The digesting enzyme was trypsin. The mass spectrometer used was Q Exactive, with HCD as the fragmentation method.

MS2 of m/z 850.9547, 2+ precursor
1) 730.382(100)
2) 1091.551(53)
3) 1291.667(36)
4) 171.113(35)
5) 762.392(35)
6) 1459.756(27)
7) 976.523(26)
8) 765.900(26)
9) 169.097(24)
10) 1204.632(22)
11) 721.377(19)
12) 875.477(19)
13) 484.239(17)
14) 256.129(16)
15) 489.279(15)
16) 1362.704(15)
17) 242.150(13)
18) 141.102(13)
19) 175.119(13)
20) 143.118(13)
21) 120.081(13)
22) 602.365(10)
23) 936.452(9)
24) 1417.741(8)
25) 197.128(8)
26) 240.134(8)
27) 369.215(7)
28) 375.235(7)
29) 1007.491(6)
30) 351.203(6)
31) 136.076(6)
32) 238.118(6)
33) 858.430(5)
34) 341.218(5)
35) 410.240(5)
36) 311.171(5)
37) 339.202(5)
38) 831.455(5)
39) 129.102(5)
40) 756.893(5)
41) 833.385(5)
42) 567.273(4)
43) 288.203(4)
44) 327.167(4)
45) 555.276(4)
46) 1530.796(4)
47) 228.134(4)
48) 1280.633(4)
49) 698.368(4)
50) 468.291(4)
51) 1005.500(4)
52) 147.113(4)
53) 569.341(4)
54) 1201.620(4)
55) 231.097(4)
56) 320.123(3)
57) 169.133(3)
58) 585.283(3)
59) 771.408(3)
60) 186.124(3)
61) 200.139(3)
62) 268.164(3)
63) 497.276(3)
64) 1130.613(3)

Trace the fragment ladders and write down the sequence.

Since the precursor at m/z 850.9547 has charge 2+, its neutral mass is 1699.895 Da.

Reading from the C-terminal end, the y series starts at water plus a proton (19.018):
y1 175.119: +156.101 = R
y2 288.203: +113.084 = L/I
y3 375.235: +87.032 = S
y4 489.279: +114.044 = N
y5 602.365: +113.086 = L/I
y6 762.392: +160.027 = C(+57.02)
y7 875.477: +113.085 = L/I
y8 976.523: +101.046 = T
y9 1091.551: +115.028 = D
y10 1204.632: +113.081 = L/I
y11 1291.667: +87.035 = S
y12 1362.704: +71.037 = A
y13 1459.756: +97.052 = P
y14 1530.796: +71.040 = A
Final y -> MH+: 170.11 = perhaps A + V, or G + L/I (order unknown)

From the N-terminus, the b series, with one proton (1.007) as its origin:
b2 171.113: +170.106 = perhaps A + V, or G + L/I (order unknown)
b3 242.150: +71.037 = A
b4 339.202: +97.052 = P
b5 410.240: +71.038 = A
b6 497.276: +87.036 = S

These singly charged ions give only part of the sequence: [170.106]APASLDTLC[Carbamidomethyl]LNSLR. I and L are not distinguished.

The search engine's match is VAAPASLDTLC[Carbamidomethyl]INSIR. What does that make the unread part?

VA accounts for the 170.106 gap (calc. 170.106).
Whole peptide: calculated 1699.893 Da, measured 1699.895.

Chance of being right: 99%
Assigned peaks:
m/z 141.102: internal-AP-CO
m/z 143.118: a2
m/z 169.097: internal-AP
m/z 171.113: b2
m/z 175.119: y1
m/z 200.139: internal-IN-CO
m/z 228.134: internal-IN
m/z 238.118: internal-PAS-H2O
m/z 240.134: internal-AAP
m/z 242.150: b3
m/z 256.129: internal-PAS
m/z 288.203: y2
m/z 311.171: internal-AAPA
m/z 327.167: internal-APAS
m/z 339.202: b4
m/z 369.215: internal-PASL
m/z 375.235: y3
m/z 410.240: b5
m/z 484.239: internal-PASLD
m/z 489.279: y4
m/z 497.276: b6
m/z 602.365: y5
m/z 721.377: y13-H2O++
m/z 730.382: y13++
m/z 756.893: y14-H2O++
m/z 762.392: y6
m/z 765.900: y14++
m/z 875.477: y7
m/z 976.523: y8
m/z 1091.551: y9
m/z 1204.632: y10
m/z 1291.667: y11
m/z 1362.704: y12
m/z 1459.756: y13
m/z 1530.796: y14